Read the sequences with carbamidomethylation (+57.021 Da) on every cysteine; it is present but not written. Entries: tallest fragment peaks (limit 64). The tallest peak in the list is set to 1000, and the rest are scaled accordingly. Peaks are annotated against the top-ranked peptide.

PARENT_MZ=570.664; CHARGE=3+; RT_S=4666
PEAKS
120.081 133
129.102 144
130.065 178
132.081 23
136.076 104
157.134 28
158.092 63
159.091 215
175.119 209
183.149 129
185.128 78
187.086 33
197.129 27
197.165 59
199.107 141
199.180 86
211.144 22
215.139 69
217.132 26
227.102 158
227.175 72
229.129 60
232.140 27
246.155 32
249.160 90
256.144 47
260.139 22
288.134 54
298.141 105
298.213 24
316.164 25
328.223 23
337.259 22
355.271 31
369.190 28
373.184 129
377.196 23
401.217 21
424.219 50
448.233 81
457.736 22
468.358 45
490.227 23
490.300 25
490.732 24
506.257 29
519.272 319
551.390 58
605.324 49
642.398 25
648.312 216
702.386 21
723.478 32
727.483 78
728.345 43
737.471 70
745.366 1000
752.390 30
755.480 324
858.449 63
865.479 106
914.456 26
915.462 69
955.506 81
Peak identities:
175.12 → y1 +R
246.16 → y2 +A
377.20 → y3 +M
448.23 → y4 +A
519.27 → y5 +A
260.14 → y5(2+)
648.31 → y6 +E
745.37 → y7 +P
373.18 → y7(2+)
858.45 → y8 +L
955.51 → y9 +P
355.27 → b3 +KIL
468.36 → b4 +I
755.48 → b6 +TW
158.09 → y1-NH3
229.13 → y2-NH3
728.35 → y7-NH3
337.26 → b3-H2O
551.39 → b5-H2O
737.47 → b6-H2O
727.48 → a6
183.15 → int PL-CO
197.13 → int IT-H2O
199.11 → int PE-CO
199.18 → int IL-CO
211.14 → int PL
215.14 → int IT
227.10 → int PE
227.18 → int IL
288.13 → int TW
298.14 → int PEA
328.22 → int LIT
401.22 → int ITW
159.09 → immonium W
Candidate: KILITWPLPEAAMAR (firm, 99%)
Matched intensity: 72%
Cleavages seen: 11 of 14
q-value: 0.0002
Stretches of unproven order: K1-L3, T5-W6

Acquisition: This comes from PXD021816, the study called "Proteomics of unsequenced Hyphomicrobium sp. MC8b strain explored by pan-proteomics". This one is from Hyphomicrobium sp. MC8b. Differential label-free shotgun proteomics of the unsequenced dichloromethane-degrading bacterium Hyphomicrobium sp. MC8b grown with dichloromethane or methanol as sole carbon source (five biological replicates each in the study), searched against a pan-proteome database of 13 Hyphomicrobium genomes. The aim was to identify proteins needed for dichloromethane degradation, notably the DcmA dehalogenase. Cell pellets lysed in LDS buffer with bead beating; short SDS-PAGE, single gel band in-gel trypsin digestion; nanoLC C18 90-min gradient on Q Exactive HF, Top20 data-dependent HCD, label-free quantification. Conditions of this sample: strain: MC8b; material: cells; medium: mineral minimal medium; time: exponential phase; genome: PRJEB40967. Enzyme: trypsin. Mass spectrometer: Q Exactive HF.